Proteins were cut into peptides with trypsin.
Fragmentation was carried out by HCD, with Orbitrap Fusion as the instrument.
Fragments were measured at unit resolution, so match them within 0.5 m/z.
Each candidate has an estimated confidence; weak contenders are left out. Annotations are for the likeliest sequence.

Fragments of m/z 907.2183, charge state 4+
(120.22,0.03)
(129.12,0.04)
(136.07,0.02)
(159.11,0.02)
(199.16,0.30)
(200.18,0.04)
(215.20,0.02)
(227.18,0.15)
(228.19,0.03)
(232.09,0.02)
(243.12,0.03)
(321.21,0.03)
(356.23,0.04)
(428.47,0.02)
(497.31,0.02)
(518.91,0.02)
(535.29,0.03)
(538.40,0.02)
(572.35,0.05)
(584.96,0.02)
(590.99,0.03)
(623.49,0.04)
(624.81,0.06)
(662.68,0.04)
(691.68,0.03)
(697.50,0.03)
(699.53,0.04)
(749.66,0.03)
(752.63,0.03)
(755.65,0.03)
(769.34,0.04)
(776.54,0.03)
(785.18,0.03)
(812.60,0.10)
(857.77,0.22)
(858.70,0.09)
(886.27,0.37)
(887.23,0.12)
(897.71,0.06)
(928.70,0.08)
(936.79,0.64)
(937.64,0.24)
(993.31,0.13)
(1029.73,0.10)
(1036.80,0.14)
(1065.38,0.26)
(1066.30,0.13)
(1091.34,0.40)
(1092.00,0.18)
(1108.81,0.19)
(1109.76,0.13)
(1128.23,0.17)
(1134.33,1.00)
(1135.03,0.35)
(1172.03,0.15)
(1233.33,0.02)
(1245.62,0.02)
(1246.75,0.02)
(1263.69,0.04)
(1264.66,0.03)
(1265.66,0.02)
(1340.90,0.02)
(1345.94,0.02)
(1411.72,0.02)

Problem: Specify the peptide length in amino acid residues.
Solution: 33 residues in total.

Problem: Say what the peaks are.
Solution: y31(3+) at 1134.33 | y17(2+) at 936.79 | y30(3+) at 1091.34 | y16(2+) at 886.27 | b21-H2O(2+) or b21-NH3(2+) at 1135.03 | a2 at 199.16 | y20(2+) at 1065.38 | y15(2+) at 857.77 | y21(2+) at 1108.81 | y31-H2O(3+) or y31-NH3(3+) at 1128.23 | b2 at 227.18 | y32(3+) at 1172.03 | y19(2+) at 1036.80 | y18(2+) at 993.31 | b15-H2O(2+) at 812.60 | y17(3+) at 624.81 | b11 at 1263.69 | y18(3+) at 662.68 | y1-H2O at 129.12 | b3 at 356.23 | y3 at 321.21 | y5 at 535.29 | y19(3+) at 691.68 | b13(2+) at 749.66 | immonium F at 120.22 | b11 M+1 at 1264.66 | y13(2+) at 752.63 | immonium Y at 136.07

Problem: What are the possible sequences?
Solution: LLEGEETRFSTFSGSITGPLYTHRQPSVTISSK
Estimated confidence: very high, 99%